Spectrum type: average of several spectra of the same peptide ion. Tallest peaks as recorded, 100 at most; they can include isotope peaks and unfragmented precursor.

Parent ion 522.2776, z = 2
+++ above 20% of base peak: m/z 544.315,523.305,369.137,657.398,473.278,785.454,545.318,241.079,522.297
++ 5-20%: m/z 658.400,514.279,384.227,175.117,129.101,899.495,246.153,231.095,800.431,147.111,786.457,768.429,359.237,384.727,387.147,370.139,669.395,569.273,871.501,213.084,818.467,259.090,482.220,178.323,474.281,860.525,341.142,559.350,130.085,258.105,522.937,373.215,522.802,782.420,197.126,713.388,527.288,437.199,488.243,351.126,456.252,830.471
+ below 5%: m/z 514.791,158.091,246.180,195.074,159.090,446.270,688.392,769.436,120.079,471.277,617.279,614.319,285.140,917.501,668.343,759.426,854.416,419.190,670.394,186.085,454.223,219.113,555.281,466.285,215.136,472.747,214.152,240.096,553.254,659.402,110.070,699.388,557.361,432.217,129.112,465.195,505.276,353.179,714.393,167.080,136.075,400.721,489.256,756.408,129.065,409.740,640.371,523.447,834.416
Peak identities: 129.112: imm(R), 158.091: y1-NH3, 175.117: y1, 186.085: int AN, 231.095: a2, 240.096: int EQ-H2O, 241.079: b2-H2O, 246.153: y2, 258.105: int EQ, 259.090: b2, 359.237: y3, 369.137: b3-H2O, 370.139: b3-H2O isotope, 387.147: b3, 456.252: y4-NH3, 473.278: y4, 474.281: y4 isotope, 482.220: b4-H2O, 527.288: y5-NH3, 544.315: y5, 545.318: y5 isotope, 553.254: b5-H2O, 640.371: y6-NH3, 657.398: y6, 658.400: y6 isotope, 659.402: y6 2nd isotope, 768.429: y7-NH3, 769.436: y7-NH3 isotope, 785.454: y7, 786.457: y7 isotope
What it could be:
1. EEQLANIAR [very strong, 99%]
Modified residues: none
Chemical formula: C43H74N14O16
Taxon: Escherichia coli
Order taken from the database: none

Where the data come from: Organism: Escherichia coli. Frag. method: HCD.